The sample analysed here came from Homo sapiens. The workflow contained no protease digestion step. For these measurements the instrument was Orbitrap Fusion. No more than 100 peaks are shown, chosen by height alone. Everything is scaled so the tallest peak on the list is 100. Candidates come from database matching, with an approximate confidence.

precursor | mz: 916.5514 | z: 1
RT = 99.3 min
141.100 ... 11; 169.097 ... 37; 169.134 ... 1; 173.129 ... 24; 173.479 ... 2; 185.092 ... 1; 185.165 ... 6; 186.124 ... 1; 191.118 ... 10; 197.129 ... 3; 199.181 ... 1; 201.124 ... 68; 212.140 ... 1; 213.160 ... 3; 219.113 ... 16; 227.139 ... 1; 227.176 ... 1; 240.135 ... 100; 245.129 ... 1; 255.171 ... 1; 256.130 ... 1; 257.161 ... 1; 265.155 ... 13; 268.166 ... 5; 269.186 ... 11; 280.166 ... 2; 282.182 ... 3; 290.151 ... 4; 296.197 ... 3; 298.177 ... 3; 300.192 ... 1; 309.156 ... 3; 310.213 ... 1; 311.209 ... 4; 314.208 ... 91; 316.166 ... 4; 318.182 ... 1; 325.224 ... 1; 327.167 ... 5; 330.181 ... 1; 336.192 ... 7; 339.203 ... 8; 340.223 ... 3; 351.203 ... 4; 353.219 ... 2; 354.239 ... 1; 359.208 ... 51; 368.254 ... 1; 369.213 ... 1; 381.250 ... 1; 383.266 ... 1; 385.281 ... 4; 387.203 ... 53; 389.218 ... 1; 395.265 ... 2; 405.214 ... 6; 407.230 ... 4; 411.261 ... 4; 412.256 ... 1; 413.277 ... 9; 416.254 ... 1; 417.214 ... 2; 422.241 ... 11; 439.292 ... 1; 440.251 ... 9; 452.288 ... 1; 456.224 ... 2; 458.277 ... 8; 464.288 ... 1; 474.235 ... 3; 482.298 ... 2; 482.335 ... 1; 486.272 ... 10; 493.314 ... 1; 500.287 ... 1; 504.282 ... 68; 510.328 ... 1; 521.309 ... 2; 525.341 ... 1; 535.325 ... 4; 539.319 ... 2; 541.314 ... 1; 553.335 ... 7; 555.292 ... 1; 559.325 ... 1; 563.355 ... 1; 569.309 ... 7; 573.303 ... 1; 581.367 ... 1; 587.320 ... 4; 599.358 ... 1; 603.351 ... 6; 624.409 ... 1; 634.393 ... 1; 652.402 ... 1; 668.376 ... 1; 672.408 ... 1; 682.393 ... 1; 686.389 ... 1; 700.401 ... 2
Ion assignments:
y2 +FV 265.155
y3 +A 336.192
y4 +A 407.230
y5 +P 504.282
y6 +V 603.351
b2 +SI 201.124
b3 +I 314.208
b4 +V 413.277
b5 +P 510.328
b6 +A 581.367
b7 +A 652.402
y3-H2O 318.182
y4-H2O 389.218
b4-H2O 395.265
b6-H2O 563.355
b7-H2O 634.393
a2 173.129
a4 385.281
a5 482.335
a7 624.409
int PAA 240.135
int VPA 268.166
int AAF 290.151
int IVP 310.213
int VPAA 339.203
int IVPA 381.250
int PAAF 387.203
Call: SIIVPAAFV
P(correct): 99%
Modified residues: none
Molecular formula: C45H73N9O11
Calculated monoisotopic mass: 915.5430 Da
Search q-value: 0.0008
Source protein: Microfibril-associated glycoprotein 3 (MFAP3, P55082)
Taxon: Homo sapiens